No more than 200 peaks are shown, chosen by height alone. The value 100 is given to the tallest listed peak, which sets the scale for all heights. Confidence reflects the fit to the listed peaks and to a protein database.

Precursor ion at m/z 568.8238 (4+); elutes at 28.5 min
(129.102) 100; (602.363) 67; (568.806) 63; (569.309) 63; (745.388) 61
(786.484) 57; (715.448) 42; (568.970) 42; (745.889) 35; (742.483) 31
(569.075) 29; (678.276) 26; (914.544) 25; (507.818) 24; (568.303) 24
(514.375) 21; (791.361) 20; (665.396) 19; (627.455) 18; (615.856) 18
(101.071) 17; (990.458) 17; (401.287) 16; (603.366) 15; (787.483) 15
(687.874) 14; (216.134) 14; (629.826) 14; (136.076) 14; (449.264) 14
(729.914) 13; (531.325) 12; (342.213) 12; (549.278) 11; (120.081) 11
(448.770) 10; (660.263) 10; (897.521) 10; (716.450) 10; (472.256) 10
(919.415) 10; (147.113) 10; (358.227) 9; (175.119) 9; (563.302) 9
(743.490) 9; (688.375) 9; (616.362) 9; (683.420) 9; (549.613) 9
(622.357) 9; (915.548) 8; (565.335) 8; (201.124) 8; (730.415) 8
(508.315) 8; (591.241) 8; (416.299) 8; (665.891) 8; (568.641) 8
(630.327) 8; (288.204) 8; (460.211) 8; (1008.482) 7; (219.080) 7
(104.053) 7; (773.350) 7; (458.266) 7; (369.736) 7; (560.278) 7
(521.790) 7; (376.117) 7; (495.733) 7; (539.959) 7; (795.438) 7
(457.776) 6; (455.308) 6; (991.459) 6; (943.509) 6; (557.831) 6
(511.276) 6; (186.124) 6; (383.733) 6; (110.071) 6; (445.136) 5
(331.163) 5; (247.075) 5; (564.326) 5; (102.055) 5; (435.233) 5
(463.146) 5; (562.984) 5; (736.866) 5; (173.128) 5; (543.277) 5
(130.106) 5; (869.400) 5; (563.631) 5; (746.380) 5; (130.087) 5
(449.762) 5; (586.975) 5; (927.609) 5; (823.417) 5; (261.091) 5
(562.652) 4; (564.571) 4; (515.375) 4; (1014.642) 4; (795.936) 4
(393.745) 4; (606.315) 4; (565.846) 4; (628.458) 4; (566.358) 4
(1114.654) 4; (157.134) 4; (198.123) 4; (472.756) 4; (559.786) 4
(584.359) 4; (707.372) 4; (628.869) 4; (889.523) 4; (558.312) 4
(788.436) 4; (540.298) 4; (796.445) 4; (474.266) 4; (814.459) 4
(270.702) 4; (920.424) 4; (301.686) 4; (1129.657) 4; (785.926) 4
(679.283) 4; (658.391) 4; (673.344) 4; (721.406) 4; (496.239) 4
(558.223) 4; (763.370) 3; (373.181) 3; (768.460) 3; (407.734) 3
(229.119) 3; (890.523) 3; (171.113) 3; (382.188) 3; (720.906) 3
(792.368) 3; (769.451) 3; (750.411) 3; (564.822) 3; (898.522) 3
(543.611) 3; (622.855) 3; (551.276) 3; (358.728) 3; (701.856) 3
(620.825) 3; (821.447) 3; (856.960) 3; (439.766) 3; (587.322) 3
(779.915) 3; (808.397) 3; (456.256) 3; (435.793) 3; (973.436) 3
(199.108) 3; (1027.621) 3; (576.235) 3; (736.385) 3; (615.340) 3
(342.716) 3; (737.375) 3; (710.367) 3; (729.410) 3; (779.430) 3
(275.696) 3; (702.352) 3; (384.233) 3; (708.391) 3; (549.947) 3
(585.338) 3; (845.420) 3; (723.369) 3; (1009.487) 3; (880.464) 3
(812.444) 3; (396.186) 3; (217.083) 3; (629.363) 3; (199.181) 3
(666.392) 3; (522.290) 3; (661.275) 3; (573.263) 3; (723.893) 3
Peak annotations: 175.119 = y1, 288.204 = y2, 401.287 = y3, 514.375 = y4, 627.455 = y5, 742.483 = y6, 435.793 = y7^2+, 927.609 = y8, 1014.642 = y9, 507.818 = y9^2+, 1129.657 = y10, 565.335 = y10^2+, 615.856 = y11^2+, 665.396 = y12^2+, 729.914 = y13^2+, 795.438 = y14^2+, 455.308 = b4, 683.420 = b6, 342.213 = b6^2+, 814.459 = b7, 407.734 = b7^2+, 943.509 = b8, 472.256 = b8^2+, 521.790 = b9^2+, 629.826 = b11^2+, 673.344 = b12^2+, 701.856 = b13^2+, 823.417 = b15^2+, 549.278 = b15^3+, 586.975 = b16^3+, 720.906 = y13-H2O^2+, 721.406 = y13-NH3^2+, 275.696 = b5-H2O^2+, 563.302 = b10-H2O^2+, 620.825 = b11-H2O^2+, 564.326 = parent-H2O^4+, 564.571 = parent-NH3^4+, 376.117 = int DME, 102.055 = imm E, 104.053 = imm M, 342.716 = b6^2+ isotope, 472.756 = b8^2+ isotope, 508.315 = y9^2+ isotope, 515.375 = y4 isotope, 522.290 = b9^2+ isotope, 549.613 = b15^3+ isotope, 549.947 = b15^3+ 2nd isotope, 564.822 = parent-NH3^4+ isotope, 616.362 = y11^2+ isotope, 628.458 = y5 isotope, 630.327 = b11^2+ isotope, 702.352 = b13^2+ isotope, 730.415 = y13^2+ isotope, 743.490 = y6 isotope, 795.936 = y14^2+ isotope, 796.445 = y14^2+ 2nd isotope
Candidate sequences:
1. IRGKIDMEVTDSGKDLLIIR 0.99
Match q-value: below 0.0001
Species: Akkermansia muciniphila
Neutral mass: 2271.266 Da
Order not shown by the fragments: I1-K4, I5-D6
Likely co-fragmented peptide: SKDMESIQAIADRIK, charge 3, m/z 568.97; its peaks: 147.113 = y1, 216.134 = b2, 331.163 = b3, 416.299 = y3, 531.325 = y4, 591.241 = b5, 602.363 = y5, 678.276 = b6, 715.448 = y6, 786.484 = y7, 791.361 = b7, 914.544 = y8, 919.415 = b8, 990.458 = b9, 1027.621 = y9, 1114.654 = y10

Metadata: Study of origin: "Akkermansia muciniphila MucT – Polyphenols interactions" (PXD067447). Sample origin: Akkermansia muciniphila ATCC BAA-835. Sample conditions: strain: MucT (ATCC BAA-835); material: cells; medium: basal medium; treatment: vehicle control; time: 12 h. Proteolysis: trypsin. The spectra come from Orbitrap Exploris 480, and fragmentation was by HCD.